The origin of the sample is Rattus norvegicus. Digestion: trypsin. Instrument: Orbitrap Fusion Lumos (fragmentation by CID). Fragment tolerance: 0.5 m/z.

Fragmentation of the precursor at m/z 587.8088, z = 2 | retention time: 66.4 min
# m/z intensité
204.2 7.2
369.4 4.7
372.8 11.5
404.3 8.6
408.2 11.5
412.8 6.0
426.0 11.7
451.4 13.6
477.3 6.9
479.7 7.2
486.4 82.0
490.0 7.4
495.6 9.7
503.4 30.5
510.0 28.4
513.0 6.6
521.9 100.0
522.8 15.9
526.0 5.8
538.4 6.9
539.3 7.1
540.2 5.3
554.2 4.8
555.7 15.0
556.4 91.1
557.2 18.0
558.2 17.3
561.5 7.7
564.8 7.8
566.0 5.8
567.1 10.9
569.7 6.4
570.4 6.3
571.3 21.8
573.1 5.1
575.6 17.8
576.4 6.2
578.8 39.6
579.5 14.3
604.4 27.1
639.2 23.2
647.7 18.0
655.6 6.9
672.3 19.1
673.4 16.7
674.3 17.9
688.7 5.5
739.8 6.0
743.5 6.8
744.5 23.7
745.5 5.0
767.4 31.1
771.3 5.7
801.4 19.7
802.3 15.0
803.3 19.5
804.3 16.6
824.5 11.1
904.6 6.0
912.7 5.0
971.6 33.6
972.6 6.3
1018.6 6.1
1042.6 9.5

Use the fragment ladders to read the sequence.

Converting the precursor at m/z 587.8088 (2+) to neutral mass gives 1173.603 Da.

Start at 19.018 (water plus a proton) and follow the y series from the C-terminus:
y2 204.2: +185.2 = a mass that would fit A + N, or G + Q
y4 408.2: +204.0 = a mass that would fit F + G, or G + M(+15.99)
y5 571.3: +163.1 = Y
y6 672.3: +101.0 = T
y7 771.3: +99.0 = V
Gap between the last y ion and the whole peptide (MH+): 403.3 = V with the terminal +304.21

b-ion series, N-terminus onward, starting at 1.007 (a proton):
b1 404.3: +403.3 = V with the terminal +304.21
b2 503.4: +99.1 = V
b3 604.4: +101.0 = T
b4 767.4: +163.0 = Y
b5 824.5: +57.1 = G
b6 971.6: +147.1 = a mass that would fit F, or M(+15.99)
b7 1042.6: +71.0 = A
From the last b ion to the whole peptide (MH+, less water): 114.0 = N

Combined: [TMTpro]-VVTYG<gap 147.1>AN. These steps give only the mass of each gap.

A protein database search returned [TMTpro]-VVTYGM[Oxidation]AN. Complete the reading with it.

M[Oxidation] accounts for the 147.1 gap (calc. 147.035).
The whole peptide comes to 1173.602 Da, against 1173.603 measured.

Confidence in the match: high, 99%
Fragment ions: 204.2 (y2), 408.2 (y4), 571.3 (y5), 672.3 (y6), 771.3 (y7), 404.3 (b1), 503.4 (b2), 604.4 (b3), 767.4 (b4), 824.5 (b5), 971.6 (b6), 1042.6 (b7), 554.2 (y5-NH3), 578.8 (precursor-H2O^2+), 972.6 (b6 isotope)